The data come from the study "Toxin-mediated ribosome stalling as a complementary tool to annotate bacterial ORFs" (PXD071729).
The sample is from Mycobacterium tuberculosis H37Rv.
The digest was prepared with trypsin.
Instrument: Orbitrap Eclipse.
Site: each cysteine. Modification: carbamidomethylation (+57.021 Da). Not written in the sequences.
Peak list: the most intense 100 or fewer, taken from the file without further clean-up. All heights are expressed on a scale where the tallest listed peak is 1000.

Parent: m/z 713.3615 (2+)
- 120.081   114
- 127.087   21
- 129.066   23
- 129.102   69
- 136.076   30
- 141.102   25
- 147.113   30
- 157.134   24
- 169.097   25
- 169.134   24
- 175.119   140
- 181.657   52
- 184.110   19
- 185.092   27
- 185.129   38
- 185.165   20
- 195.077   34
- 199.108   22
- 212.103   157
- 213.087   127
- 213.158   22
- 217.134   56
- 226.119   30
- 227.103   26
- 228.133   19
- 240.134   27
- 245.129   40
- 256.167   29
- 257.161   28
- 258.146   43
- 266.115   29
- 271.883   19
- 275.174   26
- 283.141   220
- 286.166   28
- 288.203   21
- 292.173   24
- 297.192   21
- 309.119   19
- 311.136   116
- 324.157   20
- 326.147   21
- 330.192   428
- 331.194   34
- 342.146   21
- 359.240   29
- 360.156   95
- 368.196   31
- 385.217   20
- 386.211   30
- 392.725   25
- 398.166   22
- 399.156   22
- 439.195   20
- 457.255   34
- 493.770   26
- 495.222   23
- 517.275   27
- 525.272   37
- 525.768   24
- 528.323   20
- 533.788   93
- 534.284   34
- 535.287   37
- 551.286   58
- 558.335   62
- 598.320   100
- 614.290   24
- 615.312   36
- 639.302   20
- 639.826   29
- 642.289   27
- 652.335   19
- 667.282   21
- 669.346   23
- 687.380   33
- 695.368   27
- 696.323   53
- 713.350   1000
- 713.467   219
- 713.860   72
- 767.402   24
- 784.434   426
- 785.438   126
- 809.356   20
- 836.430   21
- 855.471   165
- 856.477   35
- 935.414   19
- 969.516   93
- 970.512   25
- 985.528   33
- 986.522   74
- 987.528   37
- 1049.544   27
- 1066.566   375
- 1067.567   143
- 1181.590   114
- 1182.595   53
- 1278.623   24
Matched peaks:
175.119: y1 +R
288.203: y2 +I
359.240: y3 +A
558.335: y5 +AQ
687.380: y6 +E
784.434: y7 +P
392.725: y7²⁺
855.471: y8 +A
969.516: y9 +N
1066.566: y10 +P
533.788: y10²⁺
1181.590: y11 +D
639.826: y12²⁺ +P
245.129: b2 +FP
360.156: b3 +D
642.289: b6 +PNA
767.402: y7-NH3
1049.544: y10-NH3
525.272: y10-NH3²⁺
342.146: b3-H2O
439.195: b4-H2O
217.134: a2
614.290: a6
141.102: int. AP-CO
157.134: int. AI-CO
169.097: int. AP
184.110: int. PN-CO
185.092: int. PD-CO
185.129: int. AI
199.108: int. PE-CO
212.103: int. PN
213.087: int. PD
227.103: int. PE
283.141: int. PNA
398.166: int. DPNA
495.222: int. PDPNA
120.081: imm F
785.438: y7 M+1
856.477: y8 M+1
970.512: y9 M+1
1067.567: y10 M+1
1182.595: y11 M+1
Top candidate: FPDPNAPEAQAIR
Conf.: 99%
Modifications: none; Elemental formula: C63H96N18O20; Monoisotopic mass: 1424.7048 Da; Precursor mass error: +2.5 ppm; Explained intensity: 48%; Bond coverage: 11 of 12; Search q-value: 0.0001; Protein: Biotin-dependent long chain acyl-coenzyme A carboxylase beta4 subunit (accD4, O53578); Residues the ladder does not order: A9-Q10